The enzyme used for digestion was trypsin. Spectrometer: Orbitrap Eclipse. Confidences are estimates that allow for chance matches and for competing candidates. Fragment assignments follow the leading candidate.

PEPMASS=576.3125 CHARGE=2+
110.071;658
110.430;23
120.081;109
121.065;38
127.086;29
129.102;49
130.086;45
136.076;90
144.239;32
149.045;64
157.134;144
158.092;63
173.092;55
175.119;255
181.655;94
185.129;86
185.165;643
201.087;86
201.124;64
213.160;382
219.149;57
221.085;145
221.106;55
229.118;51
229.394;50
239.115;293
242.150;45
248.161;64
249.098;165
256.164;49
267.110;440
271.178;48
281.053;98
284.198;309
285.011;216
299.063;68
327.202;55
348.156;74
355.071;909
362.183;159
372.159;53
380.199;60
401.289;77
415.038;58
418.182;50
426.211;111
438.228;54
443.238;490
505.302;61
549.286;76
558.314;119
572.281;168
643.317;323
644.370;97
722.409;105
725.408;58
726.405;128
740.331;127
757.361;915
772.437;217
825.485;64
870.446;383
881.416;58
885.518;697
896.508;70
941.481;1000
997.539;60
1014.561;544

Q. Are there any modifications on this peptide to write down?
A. Nope.

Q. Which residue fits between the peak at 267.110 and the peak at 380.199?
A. The gap equals 113.089 and corresponds to leucine or isoleucine (L/I), which has a residue mass of 113.084.

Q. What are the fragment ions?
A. 175.12 = y1 +R; 401.29 = y3 +IL; 644.37 = y5 +NE; 772.44 = y6 +Q; 885.52 = y7 +L; 1014.56 = y8 +E; 267.11 = b2 +HE; 380.20 = b3 +L; 158.09 = y1-NH3; 271.18 = y2-NH3; 997.54 = y8-NH3; 249.10 = b2-H2O; 362.18 = b3-H2O; 239.12 = a2; 110.07 = imm. H

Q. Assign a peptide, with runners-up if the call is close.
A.
1. HELQNEILR [firm, 99%]

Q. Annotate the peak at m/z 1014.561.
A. Assignment for m/z 1014.561: y8, i.e. the last 8 residues (ELQNEILR), charge 1+.

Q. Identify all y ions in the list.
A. y1, y3, y5, y6, y7 and y8.